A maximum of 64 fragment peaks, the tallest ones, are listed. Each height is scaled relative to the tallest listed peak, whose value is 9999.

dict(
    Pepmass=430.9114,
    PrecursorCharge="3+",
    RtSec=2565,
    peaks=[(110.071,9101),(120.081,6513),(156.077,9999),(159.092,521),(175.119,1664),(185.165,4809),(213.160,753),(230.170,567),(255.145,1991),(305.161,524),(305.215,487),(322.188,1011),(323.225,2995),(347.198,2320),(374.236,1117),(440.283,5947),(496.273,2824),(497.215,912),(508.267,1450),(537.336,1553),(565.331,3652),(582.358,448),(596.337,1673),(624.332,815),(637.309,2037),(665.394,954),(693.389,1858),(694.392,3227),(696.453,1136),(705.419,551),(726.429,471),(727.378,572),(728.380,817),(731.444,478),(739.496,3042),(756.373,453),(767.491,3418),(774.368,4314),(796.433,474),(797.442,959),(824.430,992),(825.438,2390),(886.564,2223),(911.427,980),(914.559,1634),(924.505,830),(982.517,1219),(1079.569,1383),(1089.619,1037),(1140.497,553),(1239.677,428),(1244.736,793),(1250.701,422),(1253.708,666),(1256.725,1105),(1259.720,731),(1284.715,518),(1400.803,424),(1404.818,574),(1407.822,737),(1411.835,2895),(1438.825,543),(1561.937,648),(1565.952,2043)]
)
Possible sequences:
1. [TMTpro]-LVPYQMVH 90%
Modifications: a TMTpro tag on the N-terminus | Mass error: -0.2 ppm | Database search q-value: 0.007 | Protein: Cytochrome c oxidase subunit 5B, mitochondrial (Cox5b, P12075) | Organism: Rattus norvegicus | Precursor neutral mass: 1289.712 Da | Residues the ladder does not order: L1-V2, P3-M6
Peaks accounted for:
110.071 → imm(H)
156.077 → y_1
255.145 → y_2
305.215 → whole tag
497.215 → y_4-NH3
774.368 → y_6

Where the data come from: The analysed material came from Rattus norvegicus. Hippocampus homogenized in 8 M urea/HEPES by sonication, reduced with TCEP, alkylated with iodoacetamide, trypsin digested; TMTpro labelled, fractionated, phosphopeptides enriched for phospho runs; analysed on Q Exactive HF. Cleavage enzyme: trypsin. Which instrument? Q Exactive HF.